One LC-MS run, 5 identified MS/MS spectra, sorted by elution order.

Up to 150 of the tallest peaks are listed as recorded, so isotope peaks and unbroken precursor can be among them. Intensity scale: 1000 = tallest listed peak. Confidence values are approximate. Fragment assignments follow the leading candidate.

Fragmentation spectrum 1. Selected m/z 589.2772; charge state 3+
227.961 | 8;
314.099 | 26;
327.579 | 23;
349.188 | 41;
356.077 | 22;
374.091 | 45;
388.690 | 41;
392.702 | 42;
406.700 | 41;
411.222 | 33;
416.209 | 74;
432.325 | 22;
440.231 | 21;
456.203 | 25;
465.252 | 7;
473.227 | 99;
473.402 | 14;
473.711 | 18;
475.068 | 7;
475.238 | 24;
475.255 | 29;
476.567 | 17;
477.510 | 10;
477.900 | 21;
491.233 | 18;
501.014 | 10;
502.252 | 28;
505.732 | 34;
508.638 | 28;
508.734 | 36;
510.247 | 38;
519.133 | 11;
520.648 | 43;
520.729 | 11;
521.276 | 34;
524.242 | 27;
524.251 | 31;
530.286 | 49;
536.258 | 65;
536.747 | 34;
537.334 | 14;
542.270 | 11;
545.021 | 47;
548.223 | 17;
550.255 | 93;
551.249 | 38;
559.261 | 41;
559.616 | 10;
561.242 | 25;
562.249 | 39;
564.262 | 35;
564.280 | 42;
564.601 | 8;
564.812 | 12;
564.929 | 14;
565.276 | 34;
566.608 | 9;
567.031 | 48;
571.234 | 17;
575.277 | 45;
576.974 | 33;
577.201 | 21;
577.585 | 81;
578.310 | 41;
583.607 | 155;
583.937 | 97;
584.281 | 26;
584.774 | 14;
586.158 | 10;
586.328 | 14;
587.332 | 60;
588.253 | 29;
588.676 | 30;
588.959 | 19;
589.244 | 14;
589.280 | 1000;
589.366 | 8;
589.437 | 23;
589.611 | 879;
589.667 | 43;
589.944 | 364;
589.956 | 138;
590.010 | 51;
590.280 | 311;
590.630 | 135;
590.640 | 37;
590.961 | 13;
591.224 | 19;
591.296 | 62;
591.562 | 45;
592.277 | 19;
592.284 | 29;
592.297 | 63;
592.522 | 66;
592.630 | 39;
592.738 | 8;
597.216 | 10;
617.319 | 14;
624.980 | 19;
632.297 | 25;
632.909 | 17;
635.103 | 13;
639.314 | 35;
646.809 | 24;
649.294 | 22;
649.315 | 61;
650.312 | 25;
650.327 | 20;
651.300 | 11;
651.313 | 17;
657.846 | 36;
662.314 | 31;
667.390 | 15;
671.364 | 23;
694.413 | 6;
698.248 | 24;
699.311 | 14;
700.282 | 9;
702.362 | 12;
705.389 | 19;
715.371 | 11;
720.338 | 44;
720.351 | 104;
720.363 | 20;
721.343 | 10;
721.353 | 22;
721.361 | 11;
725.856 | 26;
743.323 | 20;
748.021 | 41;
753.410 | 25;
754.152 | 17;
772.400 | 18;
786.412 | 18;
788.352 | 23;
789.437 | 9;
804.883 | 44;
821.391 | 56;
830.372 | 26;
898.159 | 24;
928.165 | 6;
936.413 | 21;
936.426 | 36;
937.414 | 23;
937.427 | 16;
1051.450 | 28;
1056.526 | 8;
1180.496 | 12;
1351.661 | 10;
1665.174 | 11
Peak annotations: b6-H2O++ (349.188) | b7-H2O++ (406.700) | int. RMQ (416.209) | b4-H2O+ (440.231) | b8++ (473.227) | y4+ (491.233) | b10-H2O++ (550.255) | b10++ (559.261) | prec-NH3+++ (583.607) | prec-NH3+++ iso1 (583.937) | b5+ (586.328) | prec+++ (589.280) | prec+++ iso1 (589.611) | prec+++ iso2 (589.944) | prec+++ iso3 (590.280) | y5+ (592.284) | y6+ (649.315) | b6+ (715.371) | y7+ (720.351) | y7+ iso1 (721.353) | y8+ (821.391) | y9+ (936.426) | y9+ iso1 (937.427) | y10+ (1051.450) | y11+ (1180.496)
Putative IDs:
* ARETKEDDTAGTRMQG [firm]
Error: +2.1 ppm | Cleavages seen: 8 of 15 | Source protein: Dihydropyrimidinase (Dpys, Q9EQF5) | Measured neutral mass: 1764.810 Da

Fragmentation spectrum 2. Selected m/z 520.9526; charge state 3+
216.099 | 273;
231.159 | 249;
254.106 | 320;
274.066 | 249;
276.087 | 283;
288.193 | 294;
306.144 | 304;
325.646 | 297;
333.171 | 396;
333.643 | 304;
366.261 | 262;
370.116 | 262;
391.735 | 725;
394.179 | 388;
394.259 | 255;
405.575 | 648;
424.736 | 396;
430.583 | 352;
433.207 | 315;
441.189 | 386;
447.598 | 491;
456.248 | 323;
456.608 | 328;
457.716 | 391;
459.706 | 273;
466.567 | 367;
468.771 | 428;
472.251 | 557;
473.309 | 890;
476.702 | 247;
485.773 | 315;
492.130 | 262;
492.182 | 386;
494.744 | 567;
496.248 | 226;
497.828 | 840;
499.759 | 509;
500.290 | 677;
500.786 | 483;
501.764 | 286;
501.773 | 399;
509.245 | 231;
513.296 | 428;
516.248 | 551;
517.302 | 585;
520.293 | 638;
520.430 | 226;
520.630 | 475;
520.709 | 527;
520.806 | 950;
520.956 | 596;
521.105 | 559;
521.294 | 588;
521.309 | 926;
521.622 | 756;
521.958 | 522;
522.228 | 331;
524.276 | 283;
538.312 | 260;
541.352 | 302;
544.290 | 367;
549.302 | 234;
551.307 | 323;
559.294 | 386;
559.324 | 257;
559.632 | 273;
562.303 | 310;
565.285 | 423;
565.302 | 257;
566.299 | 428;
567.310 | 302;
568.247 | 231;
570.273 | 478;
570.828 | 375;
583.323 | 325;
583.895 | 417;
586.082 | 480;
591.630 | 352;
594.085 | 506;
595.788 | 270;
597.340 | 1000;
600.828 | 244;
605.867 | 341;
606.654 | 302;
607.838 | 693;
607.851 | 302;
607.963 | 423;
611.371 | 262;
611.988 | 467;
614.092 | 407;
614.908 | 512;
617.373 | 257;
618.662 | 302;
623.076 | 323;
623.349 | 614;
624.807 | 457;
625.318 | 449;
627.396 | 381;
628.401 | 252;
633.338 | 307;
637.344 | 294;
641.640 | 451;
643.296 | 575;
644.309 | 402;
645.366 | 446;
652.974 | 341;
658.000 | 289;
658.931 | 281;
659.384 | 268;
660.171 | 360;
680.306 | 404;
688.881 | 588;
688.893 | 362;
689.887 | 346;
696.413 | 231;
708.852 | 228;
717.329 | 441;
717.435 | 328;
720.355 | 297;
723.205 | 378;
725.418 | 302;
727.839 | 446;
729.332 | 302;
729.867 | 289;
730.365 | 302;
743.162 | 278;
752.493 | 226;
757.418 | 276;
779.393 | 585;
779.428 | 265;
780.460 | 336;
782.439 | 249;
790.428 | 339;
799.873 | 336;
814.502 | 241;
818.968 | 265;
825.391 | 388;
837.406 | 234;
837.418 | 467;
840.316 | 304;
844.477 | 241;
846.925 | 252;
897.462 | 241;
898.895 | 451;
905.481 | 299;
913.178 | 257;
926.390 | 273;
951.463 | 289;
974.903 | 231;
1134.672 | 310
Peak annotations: y3+ (288.193) | y8++ (391.735) | y5+ (473.309) | b6+ (565.302) | y13++ (645.366) | y14++ (688.881) | b8+ (779.393)
Putative IDs:
* PSSPPVVDTAHGKVLG [good]
Error: +3.3 ppm | Cleavages seen: 6 of 15 | Source protein: Carboxylesterase 1F (Ces1f, Q91WU0) | Measured neutral mass: 1559.836 Da

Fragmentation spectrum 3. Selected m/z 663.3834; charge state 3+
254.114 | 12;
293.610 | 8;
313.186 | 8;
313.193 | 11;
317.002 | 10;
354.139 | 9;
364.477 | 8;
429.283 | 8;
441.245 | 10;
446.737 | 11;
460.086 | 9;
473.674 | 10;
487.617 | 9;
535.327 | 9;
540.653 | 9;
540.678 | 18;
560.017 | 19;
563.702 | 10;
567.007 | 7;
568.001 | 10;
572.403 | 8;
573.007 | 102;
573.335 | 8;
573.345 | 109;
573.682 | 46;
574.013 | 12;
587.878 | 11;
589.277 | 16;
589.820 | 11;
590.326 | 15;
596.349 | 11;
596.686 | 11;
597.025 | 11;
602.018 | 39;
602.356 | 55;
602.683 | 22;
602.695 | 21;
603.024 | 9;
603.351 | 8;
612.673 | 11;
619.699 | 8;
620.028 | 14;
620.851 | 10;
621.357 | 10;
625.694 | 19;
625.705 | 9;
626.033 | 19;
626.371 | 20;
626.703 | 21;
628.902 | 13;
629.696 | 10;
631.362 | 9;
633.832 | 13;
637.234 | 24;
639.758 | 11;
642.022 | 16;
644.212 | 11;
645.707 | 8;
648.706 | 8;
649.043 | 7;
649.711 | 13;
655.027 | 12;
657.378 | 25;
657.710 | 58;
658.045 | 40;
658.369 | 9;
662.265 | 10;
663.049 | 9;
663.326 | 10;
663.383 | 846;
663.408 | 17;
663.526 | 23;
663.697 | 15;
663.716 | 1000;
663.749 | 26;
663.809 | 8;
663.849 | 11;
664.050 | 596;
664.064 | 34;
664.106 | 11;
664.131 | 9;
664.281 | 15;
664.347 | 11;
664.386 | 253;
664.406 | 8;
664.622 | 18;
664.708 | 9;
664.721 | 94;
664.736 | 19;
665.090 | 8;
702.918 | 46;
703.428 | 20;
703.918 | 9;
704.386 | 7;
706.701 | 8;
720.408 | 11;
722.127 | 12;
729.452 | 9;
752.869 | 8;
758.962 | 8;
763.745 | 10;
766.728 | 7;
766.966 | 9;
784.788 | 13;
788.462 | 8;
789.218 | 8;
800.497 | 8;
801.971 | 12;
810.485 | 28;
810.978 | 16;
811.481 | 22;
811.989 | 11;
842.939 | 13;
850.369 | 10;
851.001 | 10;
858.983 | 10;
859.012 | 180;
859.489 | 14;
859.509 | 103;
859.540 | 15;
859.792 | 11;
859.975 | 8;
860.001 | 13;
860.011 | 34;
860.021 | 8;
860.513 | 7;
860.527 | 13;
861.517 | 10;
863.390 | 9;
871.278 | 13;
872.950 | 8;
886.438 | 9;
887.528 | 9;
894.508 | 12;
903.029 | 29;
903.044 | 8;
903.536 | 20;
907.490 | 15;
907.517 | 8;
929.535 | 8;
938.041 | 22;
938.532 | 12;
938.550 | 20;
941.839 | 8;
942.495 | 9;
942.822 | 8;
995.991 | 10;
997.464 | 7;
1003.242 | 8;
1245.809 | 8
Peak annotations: b3-H2O+ (254.114) | int. PSK (313.186) | y4+ (572.403) | y14+++ (573.007) | y14+++ iso1 (573.345) | y14+++ iso2 (573.682) | y14+++ iso3 (574.013) | y9++ (587.878) | y15+++ (602.018) | y15+++ iso1 (602.356) | y15+++ iso2 (602.695) | y16+++ (625.705) | prec-H2O+++ (657.378) | prec-NH3+++ (657.710) | prec-NH3+++ iso1 (658.045) | prec+++ (663.383) | y11++ (702.918) | y12++ (766.966) | y13-NH3++ (801.971) | y13++ (810.485) | y14++ (859.012) | y14++ iso1 (859.509) | b16++ (907.517) | y16-NH3++ (929.535) | y16++ (938.041) | y16++ iso1 (938.550)
Putative IDs:
* [Acetyl]-AASPSKTEIQTIFKRLR [firm]
Error: +3.5 ppm | Cleavages seen: 9 of 16 | Source protein: ADP-ribosylation factor GTPase-activating protein 2 (Arfgap2, Q99K28) | Measured neutral mass: 1987.128 Da

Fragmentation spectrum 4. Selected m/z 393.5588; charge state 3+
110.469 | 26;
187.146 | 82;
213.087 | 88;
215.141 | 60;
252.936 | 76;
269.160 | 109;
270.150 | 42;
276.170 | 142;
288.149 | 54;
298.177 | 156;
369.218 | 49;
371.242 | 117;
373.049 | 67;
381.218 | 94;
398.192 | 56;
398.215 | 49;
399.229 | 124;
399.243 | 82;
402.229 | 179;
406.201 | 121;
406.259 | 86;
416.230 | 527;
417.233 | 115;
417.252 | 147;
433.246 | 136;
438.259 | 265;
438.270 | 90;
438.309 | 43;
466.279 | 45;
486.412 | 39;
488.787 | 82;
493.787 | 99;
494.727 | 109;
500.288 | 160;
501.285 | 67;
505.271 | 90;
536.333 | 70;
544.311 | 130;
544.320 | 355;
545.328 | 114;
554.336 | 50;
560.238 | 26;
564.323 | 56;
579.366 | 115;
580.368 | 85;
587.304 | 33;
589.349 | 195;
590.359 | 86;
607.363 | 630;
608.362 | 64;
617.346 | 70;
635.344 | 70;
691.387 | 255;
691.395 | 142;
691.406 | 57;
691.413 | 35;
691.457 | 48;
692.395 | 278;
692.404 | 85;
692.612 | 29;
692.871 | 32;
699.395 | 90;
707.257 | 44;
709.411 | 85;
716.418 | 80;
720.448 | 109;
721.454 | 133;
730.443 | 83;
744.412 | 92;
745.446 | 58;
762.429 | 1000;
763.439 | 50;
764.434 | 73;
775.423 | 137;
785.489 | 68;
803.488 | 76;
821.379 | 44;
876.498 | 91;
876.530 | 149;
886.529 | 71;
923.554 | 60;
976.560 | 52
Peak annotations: y2+ (269.160) | y3-H2O+ (398.215) | b4-H2O+ (399.229) | y3+ (416.230) | y3+ iso1 (417.233) | int. TLAF (433.246) | y7++ (438.259) | y8++ (488.787) | y4+ (544.320) | y4+ iso1 (545.328) | b6+ (635.344) | y5+ (691.395) | y6+ (762.429) | y6+ iso1 (763.439) | y8+ (976.560)
Putative IDs:
* TTTLAFKFLH [firm]
Error: +4.3 ppm | Cleavages seen: 7 of 9 | Source protein: Proteasome subunit beta type-5 (Psmb5, O55234) | Measured neutral mass: 1177.655 Da

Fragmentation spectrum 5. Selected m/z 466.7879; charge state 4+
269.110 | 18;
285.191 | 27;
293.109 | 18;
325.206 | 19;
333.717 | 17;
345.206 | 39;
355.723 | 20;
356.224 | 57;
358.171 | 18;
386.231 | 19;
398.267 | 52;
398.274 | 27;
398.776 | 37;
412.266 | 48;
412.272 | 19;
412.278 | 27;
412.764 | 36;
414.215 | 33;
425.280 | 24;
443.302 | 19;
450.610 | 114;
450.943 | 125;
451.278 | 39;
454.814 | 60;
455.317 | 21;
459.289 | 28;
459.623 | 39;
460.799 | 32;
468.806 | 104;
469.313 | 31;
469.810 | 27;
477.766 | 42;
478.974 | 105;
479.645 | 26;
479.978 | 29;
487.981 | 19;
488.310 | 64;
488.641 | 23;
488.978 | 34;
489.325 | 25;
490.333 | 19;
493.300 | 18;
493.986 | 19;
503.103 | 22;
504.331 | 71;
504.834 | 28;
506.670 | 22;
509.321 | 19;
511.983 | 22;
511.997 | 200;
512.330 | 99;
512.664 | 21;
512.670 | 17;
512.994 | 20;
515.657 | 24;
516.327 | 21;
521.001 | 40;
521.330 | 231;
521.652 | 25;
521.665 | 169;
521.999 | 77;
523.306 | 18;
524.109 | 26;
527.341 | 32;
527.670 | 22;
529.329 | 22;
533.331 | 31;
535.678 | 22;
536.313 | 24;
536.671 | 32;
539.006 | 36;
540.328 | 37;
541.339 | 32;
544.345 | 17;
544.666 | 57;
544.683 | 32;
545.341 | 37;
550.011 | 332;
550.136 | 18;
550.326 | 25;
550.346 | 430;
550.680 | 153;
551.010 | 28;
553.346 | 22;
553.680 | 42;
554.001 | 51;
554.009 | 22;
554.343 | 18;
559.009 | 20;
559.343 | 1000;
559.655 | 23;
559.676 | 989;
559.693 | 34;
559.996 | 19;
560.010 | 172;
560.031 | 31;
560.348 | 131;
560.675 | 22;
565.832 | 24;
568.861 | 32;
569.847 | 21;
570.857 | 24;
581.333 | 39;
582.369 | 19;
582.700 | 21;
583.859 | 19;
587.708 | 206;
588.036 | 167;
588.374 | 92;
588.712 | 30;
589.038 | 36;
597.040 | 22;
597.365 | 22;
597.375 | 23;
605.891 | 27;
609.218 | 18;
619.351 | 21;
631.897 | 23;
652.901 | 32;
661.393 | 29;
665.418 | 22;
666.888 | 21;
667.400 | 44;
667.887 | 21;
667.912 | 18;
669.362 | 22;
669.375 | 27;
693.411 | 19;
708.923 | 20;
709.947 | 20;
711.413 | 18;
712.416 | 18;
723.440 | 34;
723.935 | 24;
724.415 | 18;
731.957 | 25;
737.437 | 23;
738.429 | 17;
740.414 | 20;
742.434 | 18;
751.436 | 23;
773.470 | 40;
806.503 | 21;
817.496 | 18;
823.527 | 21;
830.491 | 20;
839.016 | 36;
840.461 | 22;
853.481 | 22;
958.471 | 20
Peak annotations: b6++ (355.723) | b7++ (412.266) | b7++ iso1 (412.764) | b12+++ (450.610) | b12+++ iso1 (450.943) | b12+++ iso2 (451.278) | b8++ (468.806) | b8++ iso1 (469.313) | b8++ iso2 (469.810) | b13+++ (488.310) | b13+++ iso1 (488.641) | b13+++ iso2 (488.978) | b9++ (504.331) | b9++ iso1 (504.834) | b14+++ (521.330) | b14+++ iso1 (521.665) | b14+++ iso2 (521.999) | b15+++ (559.343) | b15+++ iso1 (559.676) | b15+++ iso2 (560.010) | b15+++ iso3 (560.348) | b10++ (568.861) | b16+++ (597.040) | b5+ (597.365) | b16+++ iso1 (597.375) | b12-NH3++ (666.888) | b6-NH3+ (693.411) | y7-NH3+ (711.413) | b13-NH3++ (723.440) | b13++ (731.957) | b7-NH3+ (806.503) | b7+ (823.527) | y8-NH3+ (840.461)
Putative IDs:
* NGRRIILLAEGRLVNLG [firm]
Error: +3.1 ppm | Cleavages seen: 11 of 16 | Measured neutral mass: 1863.122 Da

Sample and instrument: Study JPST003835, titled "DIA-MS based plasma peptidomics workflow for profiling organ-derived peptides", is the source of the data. Taxonomy: Mus musculus. Sample details: material: liver; extract: endogenous peptide extract. No protease digestion was performed before the peptides were measured. Instrument: timsTOF HT.